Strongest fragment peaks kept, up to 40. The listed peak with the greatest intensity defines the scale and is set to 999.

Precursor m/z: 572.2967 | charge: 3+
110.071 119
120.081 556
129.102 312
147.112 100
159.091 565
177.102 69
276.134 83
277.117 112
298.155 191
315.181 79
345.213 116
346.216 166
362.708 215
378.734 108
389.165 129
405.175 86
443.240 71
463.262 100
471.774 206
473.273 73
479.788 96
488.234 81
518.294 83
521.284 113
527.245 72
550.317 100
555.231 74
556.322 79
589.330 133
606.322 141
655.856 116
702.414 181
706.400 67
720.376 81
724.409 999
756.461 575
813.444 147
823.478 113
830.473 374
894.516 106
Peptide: AGFEVSTEAVPASHKGK
P(correct): 99%
Monoisotopic mass: 1713.8686 Da | Precursor error: -0.2 ppm | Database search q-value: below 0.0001 | Protein: MnmC-like methyltransferase domain-containing protein (Amuc_0693, B2UPZ5) | Measured neutral mass: 1713.868 Da
Fragment ions: 724.409 -> y7, 120.081 -> imm(F), 129.102 -> y1-H2O, 362.708 -> y7^2, 606.322 -> y12^2, 389.165 -> int STEA, 110.071 -> imm(H), 655.856 -> y13^2, 521.284 -> int PASHK, 823.478 -> y8, 894.516 -> y9, 147.112 -> y1, 405.175 -> b4, 276.134 -> b3, 720.376 -> y14^2, 556.322 -> y5, 706.400 -> y7-H2O
Probable co-eluting peptide: WKQLAGGGSLK, 2+, precursor 572.83. Ions: 315.181 -> b2, 443.240 -> b3, 518.294 -> y6, 589.330 -> y7, 702.414 -> y8, 830.473 -> y9

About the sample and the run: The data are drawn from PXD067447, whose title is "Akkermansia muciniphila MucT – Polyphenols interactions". Sample from Akkermansia muciniphila ATCC BAA-835. The sample: strain: MucT (ATCC BAA-835); material: cells; medium: basal medium; treatment: vehicle control; time: 21 h. Peptides were generated by digestion with trypsin. Acquired on Orbitrap Exploris 480 with HCD.